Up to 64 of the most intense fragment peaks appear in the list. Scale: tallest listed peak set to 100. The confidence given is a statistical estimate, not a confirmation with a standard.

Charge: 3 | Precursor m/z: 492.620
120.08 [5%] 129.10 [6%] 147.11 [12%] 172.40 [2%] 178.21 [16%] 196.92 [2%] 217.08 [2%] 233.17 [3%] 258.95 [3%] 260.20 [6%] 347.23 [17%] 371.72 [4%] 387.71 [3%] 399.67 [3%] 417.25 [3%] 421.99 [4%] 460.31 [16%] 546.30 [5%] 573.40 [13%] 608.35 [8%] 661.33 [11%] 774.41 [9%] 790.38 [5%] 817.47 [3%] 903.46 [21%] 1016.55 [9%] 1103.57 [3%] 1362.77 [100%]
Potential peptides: {"IFRLEN(+0.98)EIISLK": 0.99}
Modifications: deamidation on N6
Intensity explained: 81%
Backbone bonds with an ion: 9 of 11
Taxon: Trichoplusia ni
Precursor neutral mass: 1474.838 Da
What each peak is: y11 1362.77; b7 903.46; y3 347.23; y4 460.31; y5 573.40; y1 147.11; b8 1016.55; b6 774.41; y10(2+) 608.35; y1-18 129.10; y2 260.20; F immonium 120.08; int FRLE 546.30; y7 817.47; a2 233.17; b6(2+) 387.71

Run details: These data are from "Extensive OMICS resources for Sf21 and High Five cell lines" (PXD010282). Species in the dataset: Spodoptera frugiperda and Trichoplusia ni. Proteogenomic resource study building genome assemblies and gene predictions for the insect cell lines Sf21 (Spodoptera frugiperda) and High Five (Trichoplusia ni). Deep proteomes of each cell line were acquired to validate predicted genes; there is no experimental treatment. Recorded for this sample: strain: High Five; material: cells; extract: tryptic peptides, high pH reversed-phase prefractionated; method: MaxQuant Andromeda peak list, HCD FTMS. The protease used was trypsin. Processing: isotope clusters collapsed and converted to charge 1; other peaks left as measured.